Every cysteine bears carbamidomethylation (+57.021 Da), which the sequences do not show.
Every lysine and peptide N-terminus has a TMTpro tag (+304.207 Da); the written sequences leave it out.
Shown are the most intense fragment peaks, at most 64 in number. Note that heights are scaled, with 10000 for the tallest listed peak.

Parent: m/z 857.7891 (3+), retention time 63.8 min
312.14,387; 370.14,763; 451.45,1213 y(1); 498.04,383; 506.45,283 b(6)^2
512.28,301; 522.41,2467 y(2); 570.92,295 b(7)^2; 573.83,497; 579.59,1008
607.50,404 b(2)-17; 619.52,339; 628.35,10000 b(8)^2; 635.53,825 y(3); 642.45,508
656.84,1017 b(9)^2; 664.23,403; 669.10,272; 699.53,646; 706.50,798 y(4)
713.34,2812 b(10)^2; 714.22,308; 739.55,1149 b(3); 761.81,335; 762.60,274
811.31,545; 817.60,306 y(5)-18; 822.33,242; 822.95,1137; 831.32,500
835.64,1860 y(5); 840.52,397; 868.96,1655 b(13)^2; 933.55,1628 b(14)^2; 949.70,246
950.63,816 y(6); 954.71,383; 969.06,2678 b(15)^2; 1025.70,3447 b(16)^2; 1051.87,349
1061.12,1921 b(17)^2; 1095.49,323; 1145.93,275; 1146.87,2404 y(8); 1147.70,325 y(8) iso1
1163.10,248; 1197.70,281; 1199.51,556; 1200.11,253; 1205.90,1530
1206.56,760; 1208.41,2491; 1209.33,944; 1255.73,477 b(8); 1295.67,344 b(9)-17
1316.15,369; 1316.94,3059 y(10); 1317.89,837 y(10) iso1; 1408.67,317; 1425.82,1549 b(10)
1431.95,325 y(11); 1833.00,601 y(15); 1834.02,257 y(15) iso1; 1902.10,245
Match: YRDGSQEN(+0.98)GIPVDEAIAK (0.98)
Molecular formula: C99[13C]14H181N25[15N]4O38
Intensity explained: 71%
Bonds covered: 12 of 17
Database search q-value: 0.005
From protein: Threonine--tRNA ligase (thrS, A0A5P2B6I7)
Residues: 631-648
Taxon: Streptomyces venezuelae

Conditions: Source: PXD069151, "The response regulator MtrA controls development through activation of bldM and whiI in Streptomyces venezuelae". Biological source: Streptomyces venezuelae. The study asks how the response regulator MtrA controls development in Streptomyces venezuelae, whose deletion mutant is bald on R2YE but sporulates on MYM agar. Wild-type and mtrA deletion strains were grown on MYM or R2YE (without glucose) agar and compared by TMT-multiplexed proteomics. The sample: strain: NRRL B-65442; material: mycelium from agar colonies; time: 5 days; mixed channels: wild type and mtrA deletion, each on MYM agar and R2YE agar; genome: NZ_CP018074.1. Protein digestion was performed with trypsin. Acquired on Orbitrap Eclipse with CID. Fragment masses are of low resolution, good to about 0.5 m/z.